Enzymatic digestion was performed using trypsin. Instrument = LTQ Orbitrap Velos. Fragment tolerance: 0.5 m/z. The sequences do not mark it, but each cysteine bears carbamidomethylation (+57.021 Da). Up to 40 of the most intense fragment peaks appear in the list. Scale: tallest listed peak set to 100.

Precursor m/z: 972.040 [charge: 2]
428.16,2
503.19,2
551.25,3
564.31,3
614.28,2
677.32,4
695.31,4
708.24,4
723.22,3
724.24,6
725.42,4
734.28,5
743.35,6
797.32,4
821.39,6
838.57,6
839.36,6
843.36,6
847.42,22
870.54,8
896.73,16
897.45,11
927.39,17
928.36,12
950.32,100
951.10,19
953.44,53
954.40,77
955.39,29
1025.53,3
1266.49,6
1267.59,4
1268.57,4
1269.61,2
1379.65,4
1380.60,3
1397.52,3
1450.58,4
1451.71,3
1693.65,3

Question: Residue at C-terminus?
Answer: K, lysine.

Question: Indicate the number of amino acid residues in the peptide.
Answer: Residues: 17.

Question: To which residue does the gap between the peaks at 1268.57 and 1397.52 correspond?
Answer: Here the gap is 128.95, a match for glutamate (E) with its residue mass of 129.04.

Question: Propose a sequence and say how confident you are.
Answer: AK(+4)QTLENER(+6)GELANEVK(+4) - 99%

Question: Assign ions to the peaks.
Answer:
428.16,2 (unknown)
503.19,2 (unknown)
551.25,3 (unknown)
564.31,3 (y5)
614.28,2 (unknown)
677.32,4 (y6)
695.31,4 (unknown)
708.24,4 (unknown)
723.22,3 (unknown)
724.24,6 (unknown)
725.42,4 (unknown)
734.28,5 (unknown)
743.35,6 (unknown)
797.32,4 (y14-H2O++)
821.39,6 (unknown)
838.57,6 (unknown)
839.36,6 (unknown)
843.36,6 (unknown)
847.42,22 (b15++)
870.54,8 (y15++)
896.73,16 (b16++)
897.45,11 (unknown)
927.39,17 (y16-H2O++)
928.36,12 (unknown)
950.32,100 (unknown)
951.10,19 (unknown)
953.44,53 (unknown)
954.40,77 (unknown)
955.39,29 (unknown)
1025.53,3 (y9)
1266.49,6 (b11)
1267.59,4 (b11 M+1)
1268.57,4 (y11)
1269.61,2 (y11 M+1)
1379.65,4 (unknown)
1380.60,3 (unknown)
1397.52,3 (y12)
1450.58,4 (b13)
1451.71,3 (b13 M+1)
1693.65,3 (b15)

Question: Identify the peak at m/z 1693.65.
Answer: At m/z 1693.65: b15, corresponding to the first 15 residues (AKQTLENERGELANE), charge 1+.

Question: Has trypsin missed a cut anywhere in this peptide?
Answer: There are none.

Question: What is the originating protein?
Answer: Myosin-9 (MYH9, P35579), residues 1218 to 1234.